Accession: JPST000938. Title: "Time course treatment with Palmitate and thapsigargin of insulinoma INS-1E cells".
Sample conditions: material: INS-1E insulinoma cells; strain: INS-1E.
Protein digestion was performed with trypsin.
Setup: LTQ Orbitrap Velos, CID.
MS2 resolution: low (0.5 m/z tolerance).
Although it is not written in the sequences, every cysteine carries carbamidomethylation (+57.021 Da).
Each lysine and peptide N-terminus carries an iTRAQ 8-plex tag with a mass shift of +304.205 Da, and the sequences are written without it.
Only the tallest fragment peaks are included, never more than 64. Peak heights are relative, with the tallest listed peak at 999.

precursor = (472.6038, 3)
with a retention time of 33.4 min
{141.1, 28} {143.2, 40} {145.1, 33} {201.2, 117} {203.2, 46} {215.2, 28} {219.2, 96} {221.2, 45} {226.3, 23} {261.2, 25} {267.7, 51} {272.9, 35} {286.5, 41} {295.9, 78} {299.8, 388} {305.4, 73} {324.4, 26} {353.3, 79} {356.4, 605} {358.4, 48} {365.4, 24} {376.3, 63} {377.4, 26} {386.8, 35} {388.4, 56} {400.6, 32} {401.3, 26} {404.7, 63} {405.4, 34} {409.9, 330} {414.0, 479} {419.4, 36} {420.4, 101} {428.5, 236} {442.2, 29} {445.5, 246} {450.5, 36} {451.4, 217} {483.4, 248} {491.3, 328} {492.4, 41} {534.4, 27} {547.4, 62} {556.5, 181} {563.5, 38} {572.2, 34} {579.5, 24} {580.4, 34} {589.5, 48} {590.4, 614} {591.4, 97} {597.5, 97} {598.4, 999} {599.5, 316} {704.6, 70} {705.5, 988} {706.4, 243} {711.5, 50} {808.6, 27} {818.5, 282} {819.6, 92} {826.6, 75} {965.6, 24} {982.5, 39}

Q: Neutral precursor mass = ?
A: Mass (neutral) 1414.790 Da, computed as (m/z − 1.00728) × 3.

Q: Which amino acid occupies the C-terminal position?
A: Lysine, i.e. K.

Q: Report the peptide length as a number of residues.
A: Number of residues: 7.

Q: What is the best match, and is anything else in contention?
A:
- DAVDLM[Oxidation]K: almost certain

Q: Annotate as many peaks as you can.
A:
226.3 → y1 2+
299.8 → y2 2+
353.3 → b4 2+
356.4 → y3 2+
409.9 → b5 2+
414.0 → y4 2+
420.4 → b1
451.4 → y1
483.4 → b6 2+
491.3 → b2
492.4 → b2 13C
580.4 → y2-H2O
590.4 → b3
591.4 → b3 13C
598.4 → y2
599.5 → y2 13C
705.5 → b4
706.4 → b4 13C
711.5 → y3
818.5 → b5
819.6 → b5 13C
826.6 → y4
965.6 → b6

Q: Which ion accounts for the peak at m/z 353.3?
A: Peak m/z 353.3 -> b4 2+: the first 4 residues (DAVD), charge 2+.

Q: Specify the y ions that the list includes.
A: y1, y2, y3 and y4.

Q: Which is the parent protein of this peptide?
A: Biphenyl hydrolase like (Bphl, F7FBS0, Rattus norvegicus), residues 120 to 126.

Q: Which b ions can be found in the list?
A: b1, b2, b3, b4, b5 and b6.